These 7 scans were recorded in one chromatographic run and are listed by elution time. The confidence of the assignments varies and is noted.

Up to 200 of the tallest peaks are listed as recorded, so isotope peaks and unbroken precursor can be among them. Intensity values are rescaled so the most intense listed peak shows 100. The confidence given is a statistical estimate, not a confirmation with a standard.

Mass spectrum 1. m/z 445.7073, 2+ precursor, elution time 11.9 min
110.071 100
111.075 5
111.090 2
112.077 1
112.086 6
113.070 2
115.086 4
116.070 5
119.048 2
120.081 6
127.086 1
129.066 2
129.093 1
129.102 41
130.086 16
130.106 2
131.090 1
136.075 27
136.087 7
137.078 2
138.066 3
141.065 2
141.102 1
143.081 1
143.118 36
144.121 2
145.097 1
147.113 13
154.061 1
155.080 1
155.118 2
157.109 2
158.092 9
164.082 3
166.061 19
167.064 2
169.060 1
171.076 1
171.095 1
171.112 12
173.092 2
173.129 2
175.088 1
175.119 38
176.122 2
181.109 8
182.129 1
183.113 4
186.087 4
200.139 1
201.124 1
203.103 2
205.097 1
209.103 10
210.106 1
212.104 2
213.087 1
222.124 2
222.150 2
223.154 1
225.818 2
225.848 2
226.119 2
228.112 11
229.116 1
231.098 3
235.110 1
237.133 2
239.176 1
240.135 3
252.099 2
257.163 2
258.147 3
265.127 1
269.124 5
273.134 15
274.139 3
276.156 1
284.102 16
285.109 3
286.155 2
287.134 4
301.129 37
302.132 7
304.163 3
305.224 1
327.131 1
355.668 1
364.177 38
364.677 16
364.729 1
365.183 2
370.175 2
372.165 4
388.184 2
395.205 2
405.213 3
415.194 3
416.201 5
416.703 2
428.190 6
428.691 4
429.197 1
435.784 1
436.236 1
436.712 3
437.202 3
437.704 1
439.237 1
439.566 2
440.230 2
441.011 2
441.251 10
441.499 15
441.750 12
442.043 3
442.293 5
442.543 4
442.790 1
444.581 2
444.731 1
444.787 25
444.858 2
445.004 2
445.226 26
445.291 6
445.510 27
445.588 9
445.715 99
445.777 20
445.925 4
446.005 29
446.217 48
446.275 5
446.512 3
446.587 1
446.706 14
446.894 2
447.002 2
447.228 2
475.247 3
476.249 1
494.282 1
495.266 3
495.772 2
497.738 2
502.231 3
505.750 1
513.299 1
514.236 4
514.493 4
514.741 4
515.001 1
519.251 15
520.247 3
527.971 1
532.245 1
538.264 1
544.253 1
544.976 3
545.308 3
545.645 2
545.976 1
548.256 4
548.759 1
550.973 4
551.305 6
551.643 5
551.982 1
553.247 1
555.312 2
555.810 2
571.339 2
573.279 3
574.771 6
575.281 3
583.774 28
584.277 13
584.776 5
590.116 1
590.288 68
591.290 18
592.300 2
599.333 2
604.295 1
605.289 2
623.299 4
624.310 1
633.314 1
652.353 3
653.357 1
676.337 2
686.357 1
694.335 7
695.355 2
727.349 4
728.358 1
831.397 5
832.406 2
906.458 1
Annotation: 175.119 (y1 +R), 304.163 (y2 +E), 519.251 (y4 +NT), 590.288 (y5 +A), 727.349 (y6 +H), 364.177 (y6(2+)), 301.129 (b2 +YH), 372.165 (b3 +A), 157.109 (y1-H2O), 158.092 (y1-NH3), 287.134 (y2-NH3), 388.184 (y3-NH3), 273.134 (a2), 181.109 (int. HA-CO), 186.087 (int. AN), 203.103 (int. TE-CO), 209.103 (int. HA), 213.087 (int. TE-H2O), 231.098 (int. TE), 110.071 (immonium H), 112.086 (immonium R-NH3), 136.075 (immonium Y), 111.075 (immonium H M+1), 112.077 (immonium H M+2), 137.078 (immonium Y M+1), 176.122 (y1 M+1), 210.106 (int. HA M+1), 274.139 (a2 M+1), 302.132 (b2 M+1), 364.677 (y6(2+) M+1), 591.290 (y5 M+1), 728.358 (y6 M+1)
First choice: YHANTER
Probability: 0.99
Modifications: none | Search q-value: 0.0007

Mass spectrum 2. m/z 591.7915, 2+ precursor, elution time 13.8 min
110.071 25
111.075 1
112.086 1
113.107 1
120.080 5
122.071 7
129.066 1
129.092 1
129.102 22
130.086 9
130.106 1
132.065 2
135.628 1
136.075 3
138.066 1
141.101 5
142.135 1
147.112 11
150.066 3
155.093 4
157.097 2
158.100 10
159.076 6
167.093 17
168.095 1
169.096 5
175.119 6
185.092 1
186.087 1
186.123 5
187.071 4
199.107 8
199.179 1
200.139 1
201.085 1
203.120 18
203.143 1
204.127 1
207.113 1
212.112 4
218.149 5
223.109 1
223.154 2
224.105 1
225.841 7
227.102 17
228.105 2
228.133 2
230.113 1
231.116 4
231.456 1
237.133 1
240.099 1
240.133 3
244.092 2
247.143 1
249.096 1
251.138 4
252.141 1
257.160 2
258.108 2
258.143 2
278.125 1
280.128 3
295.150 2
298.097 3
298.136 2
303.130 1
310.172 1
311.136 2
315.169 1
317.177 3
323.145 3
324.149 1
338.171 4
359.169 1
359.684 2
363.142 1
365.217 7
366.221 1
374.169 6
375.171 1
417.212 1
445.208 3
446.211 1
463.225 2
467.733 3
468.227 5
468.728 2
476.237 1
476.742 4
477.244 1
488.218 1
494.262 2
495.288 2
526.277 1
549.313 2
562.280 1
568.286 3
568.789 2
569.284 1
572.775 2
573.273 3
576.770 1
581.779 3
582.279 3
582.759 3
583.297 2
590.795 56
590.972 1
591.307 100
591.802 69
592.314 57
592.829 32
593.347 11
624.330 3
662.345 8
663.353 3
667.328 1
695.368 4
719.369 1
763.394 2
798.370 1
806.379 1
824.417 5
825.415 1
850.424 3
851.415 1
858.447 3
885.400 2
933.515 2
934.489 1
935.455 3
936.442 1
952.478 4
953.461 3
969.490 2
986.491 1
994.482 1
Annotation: 147.112 (y1 +K), 310.172 (y2 +Y), 495.288 (y3 +K(cam)), 624.330 (y4 +E), 695.368 (y5 +A), 824.417 (y6 +E), 952.478 (y7 +Q), 476.742 (y7(2+)), 526.277 (y8(2+) +V), 231.116 (b2 +MV), 359.169 (b3 +Q), 488.218 (b4 +E), 129.102 (y1-H2O), 130.086 (y1-NH3), 935.455 (y7-NH3), 467.733 (y7-H2O(2+)), 468.227 (y7-NH3(2+)), 203.120 (a2), 136.075 (immonium Y), 130.106 (y1-H2O M+1), 468.728 (y7-NH3(2+) M+1), 477.244 (y7(2+) M+1), 825.415 (y6 M+1)
First choice: MVQEAEK(cam)YK
Probability: 0.70

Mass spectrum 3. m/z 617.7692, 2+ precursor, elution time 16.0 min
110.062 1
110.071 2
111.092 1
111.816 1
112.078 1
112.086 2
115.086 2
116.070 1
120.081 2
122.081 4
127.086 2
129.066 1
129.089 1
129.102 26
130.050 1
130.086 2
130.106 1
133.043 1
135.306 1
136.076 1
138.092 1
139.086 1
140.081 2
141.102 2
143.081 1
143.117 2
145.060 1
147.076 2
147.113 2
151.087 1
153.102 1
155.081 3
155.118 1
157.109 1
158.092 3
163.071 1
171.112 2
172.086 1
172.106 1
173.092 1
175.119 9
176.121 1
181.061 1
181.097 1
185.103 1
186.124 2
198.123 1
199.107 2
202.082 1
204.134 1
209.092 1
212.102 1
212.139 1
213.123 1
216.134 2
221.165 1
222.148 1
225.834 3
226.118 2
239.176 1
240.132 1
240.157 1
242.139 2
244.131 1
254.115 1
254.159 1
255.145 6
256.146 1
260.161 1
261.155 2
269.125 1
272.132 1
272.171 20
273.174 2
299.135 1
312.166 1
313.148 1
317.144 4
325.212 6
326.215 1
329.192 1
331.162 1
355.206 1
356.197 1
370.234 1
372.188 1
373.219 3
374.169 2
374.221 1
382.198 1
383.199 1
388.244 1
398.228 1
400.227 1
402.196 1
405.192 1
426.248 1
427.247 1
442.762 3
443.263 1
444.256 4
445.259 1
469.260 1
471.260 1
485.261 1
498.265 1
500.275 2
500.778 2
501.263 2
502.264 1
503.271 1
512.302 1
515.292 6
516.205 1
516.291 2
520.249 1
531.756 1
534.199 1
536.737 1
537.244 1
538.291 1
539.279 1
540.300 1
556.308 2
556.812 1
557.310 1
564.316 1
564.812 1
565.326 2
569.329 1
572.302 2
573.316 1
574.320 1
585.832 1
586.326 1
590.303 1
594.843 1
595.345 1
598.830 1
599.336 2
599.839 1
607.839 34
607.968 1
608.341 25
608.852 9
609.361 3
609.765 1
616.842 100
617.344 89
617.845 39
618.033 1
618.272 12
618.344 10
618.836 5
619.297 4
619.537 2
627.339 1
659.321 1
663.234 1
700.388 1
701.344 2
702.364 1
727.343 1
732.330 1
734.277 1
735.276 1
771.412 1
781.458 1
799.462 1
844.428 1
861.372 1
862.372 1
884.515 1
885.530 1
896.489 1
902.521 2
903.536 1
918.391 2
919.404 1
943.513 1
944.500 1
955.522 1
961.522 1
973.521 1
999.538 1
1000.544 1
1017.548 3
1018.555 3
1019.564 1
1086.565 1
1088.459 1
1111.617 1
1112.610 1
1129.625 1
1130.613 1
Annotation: 163.071 (y2 +GS), 317.144 (y4 +PG), 374.169 (y5 +G), 534.199 (y6 +C(cam)), 663.234 (y7 +E), 734.277 (y8 +A), 402.196 (b3 +KTD(cam)), 501.263 (b4 +V), 572.302 (b5 +A), 701.344 (b6 +E), 861.372 (b7 +C(cam)), 918.391 (b8 +G), 536.737 (b10(2+) +PG), 145.060 (y2-H2O), 202.082 (y3-H2O), 299.135 (y4-H2O), 212.139 (b2-H2O), 213.123 (b2-NH3), 133.043 (immonium C(cam)), 502.264 (b4 M+1), 735.276 (y8 M+1), 862.372 (b7 M+1)
First choice: KTD(cam)VAEC(cam)GPGGS
Probability: 0.15
Next best: K(cam)TDVAEC(cam)GPGGS 0.10; (cam)-KTDVAEC(cam)GPGGS 0.10
Positional isomers that this scan does not fully resolve.

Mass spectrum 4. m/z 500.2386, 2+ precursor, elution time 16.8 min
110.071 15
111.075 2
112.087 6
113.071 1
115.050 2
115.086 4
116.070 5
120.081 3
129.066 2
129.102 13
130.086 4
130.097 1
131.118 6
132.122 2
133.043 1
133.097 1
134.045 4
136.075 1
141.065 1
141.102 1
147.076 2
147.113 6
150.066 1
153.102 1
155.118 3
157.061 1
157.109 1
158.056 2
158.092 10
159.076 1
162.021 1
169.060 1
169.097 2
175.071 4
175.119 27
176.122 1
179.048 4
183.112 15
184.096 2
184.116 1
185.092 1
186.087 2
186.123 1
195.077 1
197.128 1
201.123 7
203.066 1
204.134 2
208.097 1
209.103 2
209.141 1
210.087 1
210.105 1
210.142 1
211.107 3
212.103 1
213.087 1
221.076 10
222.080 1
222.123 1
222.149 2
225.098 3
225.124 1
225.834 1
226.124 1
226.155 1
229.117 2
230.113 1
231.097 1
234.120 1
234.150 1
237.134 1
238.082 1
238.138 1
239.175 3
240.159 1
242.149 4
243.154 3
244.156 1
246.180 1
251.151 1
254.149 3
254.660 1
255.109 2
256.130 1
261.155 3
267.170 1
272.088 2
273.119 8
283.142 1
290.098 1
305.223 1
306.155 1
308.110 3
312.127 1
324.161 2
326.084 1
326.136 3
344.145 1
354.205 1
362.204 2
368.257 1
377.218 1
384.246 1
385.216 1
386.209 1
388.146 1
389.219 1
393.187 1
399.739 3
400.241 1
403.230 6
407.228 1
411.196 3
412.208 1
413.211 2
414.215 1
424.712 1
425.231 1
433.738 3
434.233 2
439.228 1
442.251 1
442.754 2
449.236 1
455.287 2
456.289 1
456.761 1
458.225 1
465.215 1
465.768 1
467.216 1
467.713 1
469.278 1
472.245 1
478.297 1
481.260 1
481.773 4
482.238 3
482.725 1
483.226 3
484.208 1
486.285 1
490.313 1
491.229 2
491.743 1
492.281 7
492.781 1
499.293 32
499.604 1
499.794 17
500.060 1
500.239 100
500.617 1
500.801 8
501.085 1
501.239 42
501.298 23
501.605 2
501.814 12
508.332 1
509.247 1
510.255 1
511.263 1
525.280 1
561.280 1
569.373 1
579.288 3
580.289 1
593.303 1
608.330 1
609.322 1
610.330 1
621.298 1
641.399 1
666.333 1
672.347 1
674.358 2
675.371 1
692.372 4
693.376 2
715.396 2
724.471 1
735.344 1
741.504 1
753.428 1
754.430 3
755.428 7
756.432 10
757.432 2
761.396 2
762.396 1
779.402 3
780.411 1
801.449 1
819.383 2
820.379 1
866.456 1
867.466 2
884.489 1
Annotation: 134.045 (y1 +D), 221.076 (y2 +S), 308.110 (y3 +S), 411.196 (b4), 579.288 (b6 +PA), 692.372 (b7 +L), 779.402 (b8 +S), 203.066 (y2-H2O), 290.098 (y3-H2O), 169.097 (b2-H2O), 306.155 (b3-H2O), 393.187 (b4-H2O), 561.280 (b6-H2O), 674.358 (b7-H2O), 761.396 (b8-H2O), 424.712 (b9-H2O(2+)), 500.239 (p(2+)), 110.071 (immonium H), 111.075 (immonium H M+1), 222.080 (y2 M+1), 580.289 (b6 M+1), 693.376 (b7 M+1), 762.396 (b8-H2O M+1), 780.411 (b8 M+1)
First choice: VSHSPALSSD
Probability: 0.95
Modifications: none | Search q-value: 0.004

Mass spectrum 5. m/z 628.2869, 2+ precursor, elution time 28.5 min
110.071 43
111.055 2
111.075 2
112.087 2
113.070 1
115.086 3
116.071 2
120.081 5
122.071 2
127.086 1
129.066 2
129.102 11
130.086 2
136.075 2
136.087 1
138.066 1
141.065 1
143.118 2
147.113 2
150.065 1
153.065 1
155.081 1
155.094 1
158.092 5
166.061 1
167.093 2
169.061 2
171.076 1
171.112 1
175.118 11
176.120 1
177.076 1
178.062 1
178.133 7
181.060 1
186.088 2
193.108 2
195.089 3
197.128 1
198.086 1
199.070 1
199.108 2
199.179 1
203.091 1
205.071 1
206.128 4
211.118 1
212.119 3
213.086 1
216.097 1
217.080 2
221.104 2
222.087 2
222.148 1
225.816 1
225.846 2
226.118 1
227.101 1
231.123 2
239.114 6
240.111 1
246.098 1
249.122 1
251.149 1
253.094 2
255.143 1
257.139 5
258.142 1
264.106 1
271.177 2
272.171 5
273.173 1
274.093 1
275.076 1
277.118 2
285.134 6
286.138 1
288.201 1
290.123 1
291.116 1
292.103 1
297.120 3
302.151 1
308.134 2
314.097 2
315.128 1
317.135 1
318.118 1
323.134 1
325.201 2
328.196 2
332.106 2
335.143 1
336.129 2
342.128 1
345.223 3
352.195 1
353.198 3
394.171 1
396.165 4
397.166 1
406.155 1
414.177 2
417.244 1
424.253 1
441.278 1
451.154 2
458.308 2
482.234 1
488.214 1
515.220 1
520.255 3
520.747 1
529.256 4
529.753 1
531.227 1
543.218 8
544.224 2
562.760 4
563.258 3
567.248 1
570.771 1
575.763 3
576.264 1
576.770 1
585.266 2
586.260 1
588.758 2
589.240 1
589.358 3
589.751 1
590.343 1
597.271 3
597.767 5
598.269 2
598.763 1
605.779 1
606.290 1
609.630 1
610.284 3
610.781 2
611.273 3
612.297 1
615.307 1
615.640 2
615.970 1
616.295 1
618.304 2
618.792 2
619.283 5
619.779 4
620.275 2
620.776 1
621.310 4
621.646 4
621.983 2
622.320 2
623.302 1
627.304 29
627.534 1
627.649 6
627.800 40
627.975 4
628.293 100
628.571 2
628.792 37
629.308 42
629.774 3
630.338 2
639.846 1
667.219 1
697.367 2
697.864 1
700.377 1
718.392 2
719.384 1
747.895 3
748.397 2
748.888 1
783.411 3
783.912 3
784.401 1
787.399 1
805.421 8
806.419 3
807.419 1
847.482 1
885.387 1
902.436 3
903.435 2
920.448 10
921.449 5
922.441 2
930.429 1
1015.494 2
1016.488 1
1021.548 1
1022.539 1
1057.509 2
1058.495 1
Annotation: 175.118 (y1 +R), 288.201 (y2 +L), 345.223 (y3 +G), 458.308 (y4 +L), 718.392 (y6 +EM), 805.421 (y7 +S), 920.448 (y8 +D), 1057.509 (y9 +H), 529.256 (y9(2+)), 199.070 (b2 +N(-nh3)T), 336.129 (b3 +H), 451.154 (b4 +D), 158.092 (y1-NH3), 271.177 (y2-NH3), 328.196 (y3-NH3), 441.278 (y4-NH3), 700.377 (y6-H2O), 902.436 (y8-H2O), 520.255 (y9-H2O(2+)), 520.747 (y9-NH3(2+)), 570.771 (y10-H2O(2+)), 181.060 (b2-H2O), 318.118 (b3-H2O), 171.076 (a2), 308.134 (a3), 619.283 (p-H2O(2+)), 628.293 (p(2+)), 302.151 (int. MLG), 314.097 (int. DSE-H2O), 332.106 (int. DSE), 110.071 (immonium H), 112.087 (immonium R-NH3), 111.075 (immonium H M+1), 176.120 (y1 M+1), 529.753 (y9(2+) M+1), 619.779 (p-H2O(2+) M+1), 620.275 (p-H2O(2+) M+2), 620.776 (p-H2O(2+) M+3), 628.792 (p(2+) M+1), 806.419 (y7 M+1), 807.419 (y7 M+2), 903.435 (y8-H2O M+1), 921.449 (y8 M+1)
First choice: N(-nh3)THDSEMLGLR
Probability: 0.75

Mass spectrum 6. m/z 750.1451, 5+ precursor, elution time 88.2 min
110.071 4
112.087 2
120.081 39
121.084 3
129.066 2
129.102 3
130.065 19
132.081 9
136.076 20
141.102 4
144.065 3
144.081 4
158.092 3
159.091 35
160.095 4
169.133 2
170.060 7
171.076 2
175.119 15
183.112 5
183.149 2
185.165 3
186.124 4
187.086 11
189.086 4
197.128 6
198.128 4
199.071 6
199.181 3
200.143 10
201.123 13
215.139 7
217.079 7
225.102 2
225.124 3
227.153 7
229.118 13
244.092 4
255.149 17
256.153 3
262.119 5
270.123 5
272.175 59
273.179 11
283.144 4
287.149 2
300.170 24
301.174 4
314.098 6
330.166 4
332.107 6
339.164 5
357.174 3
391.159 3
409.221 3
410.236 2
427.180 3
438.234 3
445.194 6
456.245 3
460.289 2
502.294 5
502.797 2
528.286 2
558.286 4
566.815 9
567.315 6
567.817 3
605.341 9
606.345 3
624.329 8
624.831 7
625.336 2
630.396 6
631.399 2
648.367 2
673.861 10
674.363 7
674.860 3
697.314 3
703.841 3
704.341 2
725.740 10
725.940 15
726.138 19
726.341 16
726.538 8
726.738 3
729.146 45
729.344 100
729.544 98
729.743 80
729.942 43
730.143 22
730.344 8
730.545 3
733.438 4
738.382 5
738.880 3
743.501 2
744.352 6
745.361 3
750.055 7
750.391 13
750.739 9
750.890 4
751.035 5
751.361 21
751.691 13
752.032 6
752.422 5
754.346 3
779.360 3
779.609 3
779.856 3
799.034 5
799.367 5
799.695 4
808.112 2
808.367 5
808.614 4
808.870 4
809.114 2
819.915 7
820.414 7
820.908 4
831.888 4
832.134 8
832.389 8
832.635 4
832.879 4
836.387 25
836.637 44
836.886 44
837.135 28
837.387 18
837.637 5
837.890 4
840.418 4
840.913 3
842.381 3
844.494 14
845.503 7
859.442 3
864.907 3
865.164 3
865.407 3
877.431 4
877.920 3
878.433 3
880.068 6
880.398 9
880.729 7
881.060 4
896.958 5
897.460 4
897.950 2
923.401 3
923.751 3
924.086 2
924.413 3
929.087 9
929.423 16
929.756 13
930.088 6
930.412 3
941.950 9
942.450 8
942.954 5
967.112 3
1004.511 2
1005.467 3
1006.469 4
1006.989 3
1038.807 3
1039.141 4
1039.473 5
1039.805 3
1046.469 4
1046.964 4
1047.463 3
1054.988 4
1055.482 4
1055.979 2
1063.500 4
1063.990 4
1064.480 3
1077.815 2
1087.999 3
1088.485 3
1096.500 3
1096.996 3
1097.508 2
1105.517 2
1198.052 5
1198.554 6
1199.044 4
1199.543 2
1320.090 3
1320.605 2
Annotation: none made
First choice: no reliable match

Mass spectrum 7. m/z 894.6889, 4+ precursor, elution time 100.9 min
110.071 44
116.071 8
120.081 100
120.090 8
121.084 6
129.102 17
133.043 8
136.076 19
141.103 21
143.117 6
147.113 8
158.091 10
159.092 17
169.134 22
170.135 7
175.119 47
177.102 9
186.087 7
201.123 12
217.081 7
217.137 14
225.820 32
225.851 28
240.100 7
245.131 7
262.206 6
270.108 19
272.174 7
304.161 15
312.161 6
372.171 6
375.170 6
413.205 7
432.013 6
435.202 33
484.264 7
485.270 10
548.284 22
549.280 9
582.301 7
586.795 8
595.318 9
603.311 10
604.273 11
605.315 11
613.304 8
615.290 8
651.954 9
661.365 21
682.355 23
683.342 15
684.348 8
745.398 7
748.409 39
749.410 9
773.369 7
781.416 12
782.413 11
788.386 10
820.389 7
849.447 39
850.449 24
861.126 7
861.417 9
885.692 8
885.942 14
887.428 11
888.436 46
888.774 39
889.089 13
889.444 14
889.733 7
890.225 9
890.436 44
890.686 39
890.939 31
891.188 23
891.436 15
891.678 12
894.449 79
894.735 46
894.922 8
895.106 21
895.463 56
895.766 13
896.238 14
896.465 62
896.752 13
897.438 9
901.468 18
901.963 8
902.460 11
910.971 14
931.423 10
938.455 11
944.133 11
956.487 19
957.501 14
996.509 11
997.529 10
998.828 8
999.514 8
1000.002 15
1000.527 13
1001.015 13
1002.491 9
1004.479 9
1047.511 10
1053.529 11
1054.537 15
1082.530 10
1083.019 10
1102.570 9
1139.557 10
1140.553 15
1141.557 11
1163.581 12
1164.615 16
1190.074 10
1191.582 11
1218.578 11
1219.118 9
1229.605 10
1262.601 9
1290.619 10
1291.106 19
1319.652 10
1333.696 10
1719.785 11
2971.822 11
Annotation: 175.119 (y1 +R), 304.161 (y2 +E), 435.202 (y3 +M), 548.284 (y4 +L), 661.365 (y5 +L), 748.409 (y6 +S), 849.447 (y7 +T), 996.509 (y8 +F), 1053.529 (y9 +G), 1140.553 (y10 +S), 901.468 (y26(3+)), 485.270 (b4), 773.369 (b6 +QC(cam)), 931.423 (b8 +TG), 586.795 (b10(2+) +LQ), 1229.605 (b11 +G), 615.290 (b11(2+)), 1082.530 (b19(2+)), 1139.557 (b21(2+) +GG), 1190.074 (b22(2+) +T), 1218.578 (b23(2+) +G), 1290.619 (b25(2+) +SG), 158.091 (y1-NH3), 595.318 (b5-H2O), 890.436 (p-NH3(4+)), 110.071 (immonium H), 120.081 (immonium F), 133.043 (immonium C(cam)), 121.084 (immonium F M+1), 749.410 (y6 M+1), 850.449 (y7 M+1), 890.686 (p-NH3(4+) M+1), 890.939 (p-NH3(4+) M+2), 891.188 (p-NH3(4+) M+3), 1054.537 (y9 M+1), 1141.557 (y10 M+1)
First choice: KLAD(cam)QC(cam)TGLQGFLVFHSFGGGTGSGFTSLLMER
Probability: 0.45
Next best: (cam)-KLADQC(cam)TGLQGFLVFHSFGGGTGSGFTSLLMER 0.20; K(cam)LADQC(cam)TGLQGFLVFHSFGGGTGSGFTSLLMER 0.10
Positional isomers that this scan does not fully resolve.

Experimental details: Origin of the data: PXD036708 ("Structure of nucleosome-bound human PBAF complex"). Sample organism: Homo sapiens. Experimental condition: strain: Expi293F; material: purified recombinant PBAF complex bound to acetylated nucleosome; treatment: DSS cross-linking with ADP-BeF3. enzyme=trypsin. The measurements used Q Exactive as the mass spectrometer and HCD for fragmentation.